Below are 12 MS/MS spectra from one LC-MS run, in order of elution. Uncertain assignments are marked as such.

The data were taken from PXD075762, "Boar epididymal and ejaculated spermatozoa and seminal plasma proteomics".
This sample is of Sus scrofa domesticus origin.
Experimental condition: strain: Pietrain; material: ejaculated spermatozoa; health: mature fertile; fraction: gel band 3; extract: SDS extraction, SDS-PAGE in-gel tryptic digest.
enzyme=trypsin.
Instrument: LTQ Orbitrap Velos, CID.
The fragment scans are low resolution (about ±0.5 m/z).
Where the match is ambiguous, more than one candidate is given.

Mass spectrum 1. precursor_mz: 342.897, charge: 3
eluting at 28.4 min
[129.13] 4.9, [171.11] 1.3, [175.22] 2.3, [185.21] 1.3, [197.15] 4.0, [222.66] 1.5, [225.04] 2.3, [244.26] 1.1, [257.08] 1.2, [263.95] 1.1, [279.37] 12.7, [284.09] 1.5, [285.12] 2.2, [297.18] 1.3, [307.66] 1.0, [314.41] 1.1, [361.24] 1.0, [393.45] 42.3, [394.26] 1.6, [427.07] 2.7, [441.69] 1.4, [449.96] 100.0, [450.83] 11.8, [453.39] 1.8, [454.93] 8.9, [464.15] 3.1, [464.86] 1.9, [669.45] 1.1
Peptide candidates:
  KLVELLRR (0.95)
Modified residues: none
Formula: C46H87N15O11
Cleavages seen: 4 of 7
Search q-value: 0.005
Precursor neutral mass: 1025.669 Da
Ions assigned: y_1 (175.22), b_2-NH3 (225.04), y_4 2+ (279.37), b_7 3+ (285.12), y_6 2+ (393.45), b_7 2+ (427.07), y_7 2+ (449.96)

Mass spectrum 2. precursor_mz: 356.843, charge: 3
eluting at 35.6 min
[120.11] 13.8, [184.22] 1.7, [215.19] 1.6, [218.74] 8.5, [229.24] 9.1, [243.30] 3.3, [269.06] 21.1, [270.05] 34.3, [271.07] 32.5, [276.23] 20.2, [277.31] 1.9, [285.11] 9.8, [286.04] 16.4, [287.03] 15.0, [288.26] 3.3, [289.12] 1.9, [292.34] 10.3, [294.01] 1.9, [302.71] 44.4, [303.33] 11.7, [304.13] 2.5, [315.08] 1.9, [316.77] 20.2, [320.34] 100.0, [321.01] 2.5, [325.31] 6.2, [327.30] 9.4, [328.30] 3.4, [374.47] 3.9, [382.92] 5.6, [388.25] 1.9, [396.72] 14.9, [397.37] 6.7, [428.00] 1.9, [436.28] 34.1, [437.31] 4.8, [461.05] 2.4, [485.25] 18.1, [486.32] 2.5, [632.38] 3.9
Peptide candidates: none found
Precursor neutral mass: 1067.507 Da

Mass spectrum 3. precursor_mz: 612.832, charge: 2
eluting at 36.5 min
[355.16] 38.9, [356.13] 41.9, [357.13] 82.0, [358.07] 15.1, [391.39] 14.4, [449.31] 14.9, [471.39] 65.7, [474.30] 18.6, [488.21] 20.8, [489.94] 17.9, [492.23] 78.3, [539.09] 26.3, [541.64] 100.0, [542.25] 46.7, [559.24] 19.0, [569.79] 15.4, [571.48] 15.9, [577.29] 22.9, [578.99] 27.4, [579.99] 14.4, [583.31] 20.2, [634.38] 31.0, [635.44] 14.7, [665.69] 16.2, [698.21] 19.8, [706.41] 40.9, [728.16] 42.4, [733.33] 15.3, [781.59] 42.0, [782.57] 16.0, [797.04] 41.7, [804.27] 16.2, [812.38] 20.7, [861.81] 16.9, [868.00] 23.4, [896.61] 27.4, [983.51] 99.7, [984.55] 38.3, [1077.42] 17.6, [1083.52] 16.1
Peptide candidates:
  AAVSDFYPVKK (0.95)
Modified residues: none
Formula: C58H89N13O16
Cleavages seen: 7 of 10
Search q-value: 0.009
Precursor neutral mass: 1223.649 Da
Ions assigned: y_6 2+ (391.39), y_4 (471.39), y_8 2+ (492.23), y_9 2+ (542.25), y_10 2+ (577.29), y_5 (634.38), y_5 iso1 (635.44), y_6 (781.59), y_6 iso1 (782.57), y_7 (896.61), y_8 (983.51), y_8 iso1 (984.55)

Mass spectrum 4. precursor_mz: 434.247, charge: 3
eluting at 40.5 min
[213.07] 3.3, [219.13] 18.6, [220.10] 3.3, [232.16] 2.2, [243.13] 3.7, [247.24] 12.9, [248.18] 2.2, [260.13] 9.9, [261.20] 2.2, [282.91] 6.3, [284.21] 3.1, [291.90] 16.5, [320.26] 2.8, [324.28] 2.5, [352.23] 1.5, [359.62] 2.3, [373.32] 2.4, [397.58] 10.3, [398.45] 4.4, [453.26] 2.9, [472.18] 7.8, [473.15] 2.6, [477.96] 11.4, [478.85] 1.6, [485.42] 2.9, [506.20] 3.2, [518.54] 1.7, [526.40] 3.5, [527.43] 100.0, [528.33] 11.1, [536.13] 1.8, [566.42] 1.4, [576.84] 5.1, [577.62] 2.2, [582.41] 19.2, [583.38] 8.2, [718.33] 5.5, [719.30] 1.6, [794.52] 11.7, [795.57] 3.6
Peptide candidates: no reliable match
Precursor neutral mass: 1299.719 Da

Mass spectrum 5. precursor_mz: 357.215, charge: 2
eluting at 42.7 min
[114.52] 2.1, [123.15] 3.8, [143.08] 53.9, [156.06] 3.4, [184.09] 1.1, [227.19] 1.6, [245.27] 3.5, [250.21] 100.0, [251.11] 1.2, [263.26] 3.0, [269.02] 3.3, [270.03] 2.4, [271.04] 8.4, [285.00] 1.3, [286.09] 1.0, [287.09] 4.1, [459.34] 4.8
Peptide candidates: unassigned
Precursor neutral mass: 712.415 Da

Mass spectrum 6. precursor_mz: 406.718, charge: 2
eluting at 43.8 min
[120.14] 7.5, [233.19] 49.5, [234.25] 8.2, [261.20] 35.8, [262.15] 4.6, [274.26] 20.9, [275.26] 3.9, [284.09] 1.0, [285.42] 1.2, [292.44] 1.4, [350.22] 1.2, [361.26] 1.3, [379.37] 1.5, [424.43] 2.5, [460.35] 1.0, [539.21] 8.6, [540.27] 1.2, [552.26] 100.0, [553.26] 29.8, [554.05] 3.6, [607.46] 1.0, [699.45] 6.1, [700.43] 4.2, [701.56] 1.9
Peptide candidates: no peptide assigned
Precursor neutral mass: 811.421 Da

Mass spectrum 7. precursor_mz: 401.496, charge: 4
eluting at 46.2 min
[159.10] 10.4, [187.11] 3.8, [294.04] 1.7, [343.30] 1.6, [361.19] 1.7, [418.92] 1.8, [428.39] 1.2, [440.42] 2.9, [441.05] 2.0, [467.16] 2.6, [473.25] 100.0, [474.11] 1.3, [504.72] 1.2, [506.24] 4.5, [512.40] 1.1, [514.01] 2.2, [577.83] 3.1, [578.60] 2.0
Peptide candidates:
  SVYVKFPLLKPSPK (0.90)
Modified residues: none
Formula: C79H127N17O18
Cleavages seen: 5 of 13
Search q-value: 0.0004
Precursor neutral mass: 1601.955 Da
Ions assigned: a_2 (159.10), b_2 (187.11), y_8 2+ (440.42), y_12 3+ (473.25), y_13 3+ (506.24), y_9 2+ (514.01), y_10 2+ (577.83)

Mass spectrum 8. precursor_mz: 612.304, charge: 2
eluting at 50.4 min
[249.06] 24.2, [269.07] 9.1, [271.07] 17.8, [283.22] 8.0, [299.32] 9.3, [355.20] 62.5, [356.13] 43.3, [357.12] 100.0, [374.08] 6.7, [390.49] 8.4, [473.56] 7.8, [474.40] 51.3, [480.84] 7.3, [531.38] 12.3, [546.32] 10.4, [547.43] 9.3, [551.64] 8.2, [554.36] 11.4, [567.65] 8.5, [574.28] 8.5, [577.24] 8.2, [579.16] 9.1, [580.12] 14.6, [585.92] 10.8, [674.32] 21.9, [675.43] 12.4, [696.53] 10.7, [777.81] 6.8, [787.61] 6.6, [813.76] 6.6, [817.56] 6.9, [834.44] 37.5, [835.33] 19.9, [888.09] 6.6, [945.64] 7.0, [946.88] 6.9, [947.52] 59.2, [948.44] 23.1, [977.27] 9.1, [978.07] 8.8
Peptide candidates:
  YILC[Carbamidomethyl]QNWAR (0.85)
Modified residues: carbamidomethylation on C4
Formula: C55H82N16O14S
Cleavages seen: 4 of 8
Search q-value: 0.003
Precursor neutral mass: 1222.593 Da
Ions assigned: a_2 (249.06), y_7 2+ (474.40), y_4 (546.32), y_5 (674.32), y_5 iso1 (675.43), y_6 (834.44), y_6 iso1 (835.33), y_7 (947.52), y_7 iso1 (948.44)

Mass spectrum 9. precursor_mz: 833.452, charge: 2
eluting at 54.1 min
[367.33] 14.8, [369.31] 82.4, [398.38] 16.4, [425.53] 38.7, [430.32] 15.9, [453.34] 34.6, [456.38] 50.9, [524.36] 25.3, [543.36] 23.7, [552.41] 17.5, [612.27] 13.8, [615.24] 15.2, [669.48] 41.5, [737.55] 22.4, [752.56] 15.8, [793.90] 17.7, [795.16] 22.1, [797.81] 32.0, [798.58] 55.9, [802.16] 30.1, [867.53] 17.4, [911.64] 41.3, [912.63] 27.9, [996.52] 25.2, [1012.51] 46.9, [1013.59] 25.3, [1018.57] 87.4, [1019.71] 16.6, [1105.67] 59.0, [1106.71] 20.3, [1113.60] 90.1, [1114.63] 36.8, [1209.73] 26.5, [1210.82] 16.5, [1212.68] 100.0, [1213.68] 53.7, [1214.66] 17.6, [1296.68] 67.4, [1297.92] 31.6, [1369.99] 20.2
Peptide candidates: not identified
Precursor neutral mass: 1664.889 Da

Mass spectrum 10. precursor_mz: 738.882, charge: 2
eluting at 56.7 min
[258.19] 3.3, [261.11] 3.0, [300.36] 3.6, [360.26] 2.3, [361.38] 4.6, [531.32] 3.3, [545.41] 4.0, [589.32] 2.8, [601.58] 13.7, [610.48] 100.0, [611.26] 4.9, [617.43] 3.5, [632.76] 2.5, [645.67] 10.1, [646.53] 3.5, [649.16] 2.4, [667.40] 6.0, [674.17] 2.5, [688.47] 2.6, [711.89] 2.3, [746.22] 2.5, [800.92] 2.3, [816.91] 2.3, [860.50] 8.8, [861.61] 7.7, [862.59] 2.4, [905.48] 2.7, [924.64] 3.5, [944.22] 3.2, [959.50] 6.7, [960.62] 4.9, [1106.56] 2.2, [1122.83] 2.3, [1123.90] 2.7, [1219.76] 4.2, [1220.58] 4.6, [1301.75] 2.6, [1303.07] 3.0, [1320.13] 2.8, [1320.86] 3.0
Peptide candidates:
  WAPYVNTNGLVSR (0.99)
Modified residues: none
Formula: C67H101N19O19
Cleavages seen: 7 of 12
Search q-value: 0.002
Precursor neutral mass: 1475.749 Da
Ions assigned: b_2 (258.19), y_3 (361.38), y_5 (531.32), a_5 (589.32), y_11-H2O 2+ (601.58), y_11 2+ (610.48), b_5 (617.43), y_6 (645.67), y_6 iso1 (646.53), y_8 (860.50), y_9 (959.50), y_9 iso1 (960.62), y_10 (1122.83), y_11 (1219.76)

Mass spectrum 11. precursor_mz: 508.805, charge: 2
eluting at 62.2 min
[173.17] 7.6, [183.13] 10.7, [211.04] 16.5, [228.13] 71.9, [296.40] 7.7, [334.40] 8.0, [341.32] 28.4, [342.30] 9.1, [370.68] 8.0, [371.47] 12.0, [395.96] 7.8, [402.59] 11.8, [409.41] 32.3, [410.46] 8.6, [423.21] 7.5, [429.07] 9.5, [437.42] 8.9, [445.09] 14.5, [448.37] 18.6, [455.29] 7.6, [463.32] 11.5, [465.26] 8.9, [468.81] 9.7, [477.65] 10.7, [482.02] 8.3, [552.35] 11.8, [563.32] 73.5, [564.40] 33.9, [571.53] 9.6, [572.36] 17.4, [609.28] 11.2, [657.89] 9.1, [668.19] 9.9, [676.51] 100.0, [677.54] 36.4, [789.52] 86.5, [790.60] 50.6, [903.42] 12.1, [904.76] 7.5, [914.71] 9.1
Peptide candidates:
  LNILDTLSK (0.85)
Modified residues: none
Formula: C45H81N11O15
Cleavages seen: 5 of 8
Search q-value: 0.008
Precursor neutral mass: 1015.595 Da
Ions assigned: b_2 (228.13), b_3 (341.32), y_4 (448.37), b_5-NH3 (552.35), y_5 (563.32), y_5 iso1 (564.40), y_6 (676.51), y_6 iso1 (677.54), y_7 (789.52), y_7 iso1 (790.60), y_8 (903.42)

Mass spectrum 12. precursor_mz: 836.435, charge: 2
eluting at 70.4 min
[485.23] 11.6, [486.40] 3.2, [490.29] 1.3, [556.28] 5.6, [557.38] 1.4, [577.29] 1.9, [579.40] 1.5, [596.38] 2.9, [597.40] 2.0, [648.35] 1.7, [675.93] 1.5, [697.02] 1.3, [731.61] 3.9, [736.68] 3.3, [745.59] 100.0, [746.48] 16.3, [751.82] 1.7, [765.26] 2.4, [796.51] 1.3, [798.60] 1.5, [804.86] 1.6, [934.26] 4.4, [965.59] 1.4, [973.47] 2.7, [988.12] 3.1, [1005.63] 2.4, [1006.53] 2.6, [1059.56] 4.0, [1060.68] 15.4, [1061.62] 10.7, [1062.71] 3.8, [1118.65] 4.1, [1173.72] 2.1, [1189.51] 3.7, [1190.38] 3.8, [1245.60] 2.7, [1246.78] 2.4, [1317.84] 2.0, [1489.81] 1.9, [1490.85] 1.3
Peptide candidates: none found
Precursor neutral mass: 1670.855 Da